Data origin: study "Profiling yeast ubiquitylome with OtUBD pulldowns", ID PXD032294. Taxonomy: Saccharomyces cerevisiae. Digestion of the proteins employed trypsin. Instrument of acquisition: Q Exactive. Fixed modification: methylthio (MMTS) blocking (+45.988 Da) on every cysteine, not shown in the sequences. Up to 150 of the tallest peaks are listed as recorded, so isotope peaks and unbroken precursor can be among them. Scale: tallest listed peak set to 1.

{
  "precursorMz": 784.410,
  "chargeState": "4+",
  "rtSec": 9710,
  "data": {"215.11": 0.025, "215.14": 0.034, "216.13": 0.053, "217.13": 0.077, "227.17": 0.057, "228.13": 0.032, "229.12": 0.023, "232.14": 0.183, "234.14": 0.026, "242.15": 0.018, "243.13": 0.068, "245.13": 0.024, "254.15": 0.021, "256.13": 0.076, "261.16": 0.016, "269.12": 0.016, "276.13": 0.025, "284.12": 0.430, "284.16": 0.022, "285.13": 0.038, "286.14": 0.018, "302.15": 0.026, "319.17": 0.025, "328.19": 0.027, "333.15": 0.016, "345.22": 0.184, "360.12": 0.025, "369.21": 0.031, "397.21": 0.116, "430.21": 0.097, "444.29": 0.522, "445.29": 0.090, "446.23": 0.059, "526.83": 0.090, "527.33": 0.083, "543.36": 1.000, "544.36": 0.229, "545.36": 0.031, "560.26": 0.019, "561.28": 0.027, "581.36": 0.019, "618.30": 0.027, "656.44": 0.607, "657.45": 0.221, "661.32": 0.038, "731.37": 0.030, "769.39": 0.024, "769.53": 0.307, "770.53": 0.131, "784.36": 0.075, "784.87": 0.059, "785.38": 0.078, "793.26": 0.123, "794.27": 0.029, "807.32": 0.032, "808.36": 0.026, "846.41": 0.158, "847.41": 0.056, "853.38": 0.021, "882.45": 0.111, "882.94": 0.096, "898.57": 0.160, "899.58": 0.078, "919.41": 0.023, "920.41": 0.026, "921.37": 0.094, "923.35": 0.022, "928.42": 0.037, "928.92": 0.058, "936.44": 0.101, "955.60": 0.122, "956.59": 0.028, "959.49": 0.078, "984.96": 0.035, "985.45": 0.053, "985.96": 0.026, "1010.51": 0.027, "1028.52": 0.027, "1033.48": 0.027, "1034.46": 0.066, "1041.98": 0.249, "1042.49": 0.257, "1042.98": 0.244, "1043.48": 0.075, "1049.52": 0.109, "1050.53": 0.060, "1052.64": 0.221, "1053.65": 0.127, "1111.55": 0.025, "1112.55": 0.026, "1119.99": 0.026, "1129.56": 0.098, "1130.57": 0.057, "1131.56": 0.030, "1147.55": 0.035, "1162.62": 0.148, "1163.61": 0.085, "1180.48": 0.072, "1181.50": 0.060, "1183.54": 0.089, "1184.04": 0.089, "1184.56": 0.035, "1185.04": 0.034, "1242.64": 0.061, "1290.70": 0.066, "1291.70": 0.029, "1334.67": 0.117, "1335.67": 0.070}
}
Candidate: SKETNTFQILKPM(ox)DGCLNPGELLVVLGR
Assignment confidence: 99%
Modified residues: oxidation on M13; Molecular formula: C136H228N36O42S3; Monoisotopic mass: 3133.5974 Da; Bonds covered: 19 of 27; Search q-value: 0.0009; Measured neutral mass: 3133.611 Da
Annotation: 215.11 y2-NH3, 215.14 int EL-CO, 216.13 b2, 227.17 int IL, 228.13 int LN, 232.14 y2, 242.15 int QI, 243.13 int EL, 269.12 int NPG, 276.13 int FQ, 284.12 int PGE, 285.13 int PGE M+1, 328.19 y3-NH3, 345.22 y3, 360.12 int PM(ox)D, 397.21 int PGEL, 444.29 y4, 445.29 y4 M+1, 446.23 b4, 526.83 y10++, 527.33 y10++ M+1, 543.36 y5, 544.36 y5 M+1, 560.26 b5, 656.44 y6, 657.45 y6 M+1, 661.32 b6, 769.53 y7, 770.53 y7 M+1, 898.57 y8, 899.58 y8 M+1, 919.41 b8-NH3, 920.41 b8-NH3 M+1, 928.42 b16++, 928.92 b16++ M+1, 936.44 b8, 955.60 y9, 984.96 b17++, 1033.48 b18-NH3++, 1041.98 b18++, 1042.49 b18++ M+1, 1049.52 b9, 1050.53 b9 M+1, 1052.64 y10, 1053.65 y10 M+1, 1162.62 b10, 1183.54 b21++, 1184.04 b21++ M+1, 1290.70 b11, 1291.70 b11 M+1